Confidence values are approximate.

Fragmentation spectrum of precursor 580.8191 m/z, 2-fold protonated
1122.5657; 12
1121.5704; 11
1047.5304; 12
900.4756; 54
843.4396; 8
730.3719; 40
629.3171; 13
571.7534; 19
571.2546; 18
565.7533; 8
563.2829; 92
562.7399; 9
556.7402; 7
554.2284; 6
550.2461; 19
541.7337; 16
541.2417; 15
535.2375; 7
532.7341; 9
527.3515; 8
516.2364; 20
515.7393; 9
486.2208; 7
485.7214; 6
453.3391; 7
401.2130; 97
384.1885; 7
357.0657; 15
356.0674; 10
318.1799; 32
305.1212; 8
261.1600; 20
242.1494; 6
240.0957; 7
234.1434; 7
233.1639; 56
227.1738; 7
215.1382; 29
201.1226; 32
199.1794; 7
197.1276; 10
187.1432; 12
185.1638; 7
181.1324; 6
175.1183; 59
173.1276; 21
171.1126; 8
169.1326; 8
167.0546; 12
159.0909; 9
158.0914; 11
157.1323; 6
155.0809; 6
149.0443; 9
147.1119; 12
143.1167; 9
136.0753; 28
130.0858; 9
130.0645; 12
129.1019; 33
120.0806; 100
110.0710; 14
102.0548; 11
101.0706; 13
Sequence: LFGLTIDPER
Confidence in the match: secure, 99%
Other contenders: -
Chemical formula: C53H85N13O16
Monoisotopic mass: 1159.6237 Da
Intensity explained: 50%
Cleavages seen: 8 of 9
Order taken from the database: P8-E9
Marked peaks:
| m/z | ion |
|---|---|
| 102.0548 | immonium E |
| 120.0806 | immonium F |
| 143.1167 | internal-GL-28 |
| 158.0914 | y1-17 |
| 171.1126 | internal-GL |
| 175.1183 | y1 |
| 187.1432 | internal-LT-28 |
| 197.1276 | internal-LT-18 |
| 215.1382 | internal-LT |
| 233.1639 | a2 |
| 261.1600 | b2 |
| 318.1799 | b3 |
| 384.1885 | y3-17 |
| 401.2130 | y3 |
| 516.2364 | y4 |
| 629.3171 | y5 |
| 730.3719 | y6 |
| 900.4756 | y8 |
| 1047.5304 | y9 |

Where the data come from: The protein sample was treated with trypsin for digestion. These spectra were measured on Q Exactive HF.